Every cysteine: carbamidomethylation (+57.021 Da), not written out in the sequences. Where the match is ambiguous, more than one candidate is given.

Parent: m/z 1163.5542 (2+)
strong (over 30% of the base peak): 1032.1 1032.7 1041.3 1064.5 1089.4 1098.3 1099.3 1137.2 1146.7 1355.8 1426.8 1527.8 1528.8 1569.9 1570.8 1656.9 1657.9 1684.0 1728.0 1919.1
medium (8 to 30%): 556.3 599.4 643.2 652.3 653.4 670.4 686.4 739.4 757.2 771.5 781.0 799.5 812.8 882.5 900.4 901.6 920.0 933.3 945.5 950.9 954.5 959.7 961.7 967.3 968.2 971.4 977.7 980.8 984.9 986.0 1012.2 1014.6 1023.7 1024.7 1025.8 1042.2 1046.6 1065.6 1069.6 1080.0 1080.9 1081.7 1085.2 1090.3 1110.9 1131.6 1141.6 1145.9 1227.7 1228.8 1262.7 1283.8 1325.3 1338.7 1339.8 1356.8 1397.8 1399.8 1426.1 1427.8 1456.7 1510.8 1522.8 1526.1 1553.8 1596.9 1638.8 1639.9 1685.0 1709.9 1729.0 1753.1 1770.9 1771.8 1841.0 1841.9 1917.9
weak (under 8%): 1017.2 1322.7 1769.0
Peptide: IEDQLAETAQYHGINSFYNL
Reliability: 0.99
Close rivals: n/a
Modifications: none
Chemical formula: C104H152N26O35
Theoretical neutral mass: 2325.0913 Da
Precursor mass error: +1.1 ppm
Share of listed intensity explained: 54%
Protein's organism: Bacillus subtilis
Residues whose order the peaks leave open: I1-Q4, N19-L20
Ions assigned: 556.3 (y4) | 599.4 (b5) | 652.3 (b6-H2O) | 653.4 (b6-NH3) | 670.4 (b6) | 739.4 (y6-H2O) | 771.5 (a7) | 799.5 (b7) | 882.5 (b8-H2O) | 900.4 (b8) | 954.5 (b9-NH3) | 971.4 (b9) | 1041.3 (b18^2) | 1046.6 (y9-H2O) | 1064.5 (y9) | 1065.6 (y9 13C) | 1098.3 (b19^2 or y19-H2O^2) | 1227.7 (y10) | 1228.8 (y10 13C) | 1262.7 (b11) | 1338.7 (y11-NH3) | 1339.8 (y11-NH3 13C) | 1355.8 (y11) | 1356.8 (y11 13C) | 1399.8 (b12) | 1426.8 (y12) | 1427.8 (y12 13C) | 1456.7 (b13) | 1510.8 (y13-NH3) | 1527.8 (y13) | 1528.8 (y13 13C) | 1569.9 (b14) | 1638.8 (y14-H2O) | 1639.9 (y14-H2O 13C) | 1656.9 (y14) | 1657.9 (y14 13C) | 1684.0 (b15) | 1685.0 (b15 13C) | 1709.9 (y15-H2O) | 1728.0 (y15) | 1729.0 (y15 13C) | 1753.1 (b16-H2O) | 1770.9 (b16) | 1771.8 (b16 13C) | 1841.0 (y16) | 1841.9 (y16 13C) | 1917.9 (b17)

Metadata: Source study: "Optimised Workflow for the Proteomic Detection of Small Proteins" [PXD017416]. Biological source: Bacillus subtilis subsp. subtilis str. 168. Experimental condition: strain: 168 trp+; material: cells; extract: trypsin digest; method: LTQ Orbitrap Elite, CID. Proteins were digested with trypsin. Fragmentation mode: CID. Fragment m/z values are accurate only to about 0.5.